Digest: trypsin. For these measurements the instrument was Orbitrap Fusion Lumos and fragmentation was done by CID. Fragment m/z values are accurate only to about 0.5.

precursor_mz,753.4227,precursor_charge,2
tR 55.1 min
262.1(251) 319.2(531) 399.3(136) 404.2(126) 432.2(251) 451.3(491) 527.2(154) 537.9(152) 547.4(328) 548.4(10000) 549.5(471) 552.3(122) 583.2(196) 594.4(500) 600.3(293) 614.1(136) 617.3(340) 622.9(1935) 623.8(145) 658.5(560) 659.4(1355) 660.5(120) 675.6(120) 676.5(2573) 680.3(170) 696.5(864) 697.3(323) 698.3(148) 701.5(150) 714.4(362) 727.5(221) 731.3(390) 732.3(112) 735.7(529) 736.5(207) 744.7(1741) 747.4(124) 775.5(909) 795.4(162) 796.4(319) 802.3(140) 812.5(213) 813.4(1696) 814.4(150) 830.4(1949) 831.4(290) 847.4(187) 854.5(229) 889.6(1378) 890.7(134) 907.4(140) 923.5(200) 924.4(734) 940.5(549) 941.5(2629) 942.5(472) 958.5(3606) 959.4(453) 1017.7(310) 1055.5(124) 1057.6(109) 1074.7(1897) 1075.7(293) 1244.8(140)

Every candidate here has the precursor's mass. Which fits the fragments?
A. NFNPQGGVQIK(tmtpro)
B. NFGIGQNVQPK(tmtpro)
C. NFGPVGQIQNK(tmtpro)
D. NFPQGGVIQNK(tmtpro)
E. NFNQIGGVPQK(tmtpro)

(B)
The counts of b and y ions that match are 9 for A, 20 for B, 10 for C, 8 for D and 12 for E.

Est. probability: 99%
Marked peaks: 262.1 (b(2)); 319.2 (b(3)); 432.2 (b(4)); 451.3 (y(1)); 548.4 (y(2)); 549.5 (y(2) isotope); 594.4 (y(8)^2); 600.3 (b(6)-NH3); 617.3 (b(6)); 622.9 (y(9)^2); 658.5 (y(3)-H2O); 659.4 (y(3)-NH3); 660.5 (y(3)-NH3 isotope); 676.5 (y(3)); 696.5 (y(10)^2); 714.4 (b(7)-NH3); 731.3 (b(7)); 732.3 (b(7) isotope); 744.7 (prec-H2O^2); 775.5 (y(4)); 812.5 (b(8)-H2O); 813.4 (b(8)-NH3); 814.4 (b(8)-NH3 isotope); 830.4 (b(8)); 831.4 (b(8) isotope); 889.6 (y(5)); 890.7 (y(5) isotope); 940.5 (b(9)-H2O); 941.5 (b(9)-NH3); 942.5 (b(9)-NH3 isotope); 958.5 (b(9)); 959.4 (b(9) isotope); 1017.7 (y(6)); 1055.5 (b(10)); 1074.7 (y(7)); 1075.7 (y(7) isotope)